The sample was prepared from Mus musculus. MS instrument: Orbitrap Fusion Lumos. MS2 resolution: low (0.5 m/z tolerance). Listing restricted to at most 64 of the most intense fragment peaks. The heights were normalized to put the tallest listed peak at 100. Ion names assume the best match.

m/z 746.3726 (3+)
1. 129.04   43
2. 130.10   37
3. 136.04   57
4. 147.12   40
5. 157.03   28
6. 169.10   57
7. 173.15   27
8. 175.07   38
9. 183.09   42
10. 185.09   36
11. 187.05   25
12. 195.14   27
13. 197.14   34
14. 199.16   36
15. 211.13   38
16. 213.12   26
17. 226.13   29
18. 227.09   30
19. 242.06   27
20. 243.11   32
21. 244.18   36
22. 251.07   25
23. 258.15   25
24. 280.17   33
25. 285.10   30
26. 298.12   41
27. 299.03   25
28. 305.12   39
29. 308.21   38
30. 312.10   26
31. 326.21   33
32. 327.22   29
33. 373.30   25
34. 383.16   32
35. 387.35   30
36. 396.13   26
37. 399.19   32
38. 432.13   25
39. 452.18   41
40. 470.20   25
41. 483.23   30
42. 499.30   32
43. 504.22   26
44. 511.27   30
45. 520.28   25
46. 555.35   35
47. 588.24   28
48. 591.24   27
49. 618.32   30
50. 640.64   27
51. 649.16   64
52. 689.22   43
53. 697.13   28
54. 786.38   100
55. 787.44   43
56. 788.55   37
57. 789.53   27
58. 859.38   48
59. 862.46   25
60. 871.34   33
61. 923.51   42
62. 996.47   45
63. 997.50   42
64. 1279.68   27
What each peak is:
147.12  y1 +K
504.22  y4 +NQD
618.32  y5 +N
689.22  y6 +A
859.38  y8 +AV
996.47  y9 +H
555.35  y10^2 +I
1279.68  y12 +GL
640.64  y12^2
697.13  y13^2 +I
871.34  y17^2
213.12  b2 +(-nh3)-QT
326.21  b3 +I
383.16  b4 +G
129.04  y1-H2O
195.14  b2-H2O
185.09  a2
298.12  a3
Putative peptide: (-nh3)-QTIGNSCGTIGLIHAVANNQDK
Est. probability: 99%
Modified residues: ammonia loss on the N-terminus | Chemical formula: C93H153N29O33S | Error: +2.4 ppm | Explained intensity: 28% | Bond coverage: 13 of 21 | Source protein: Ubiquitin carboxyl-terminal hydrolase isozyme L1 (Uchl1, Q9R0P9) | Taxon: Mus musculus | Neutral mass: 2236.096 Da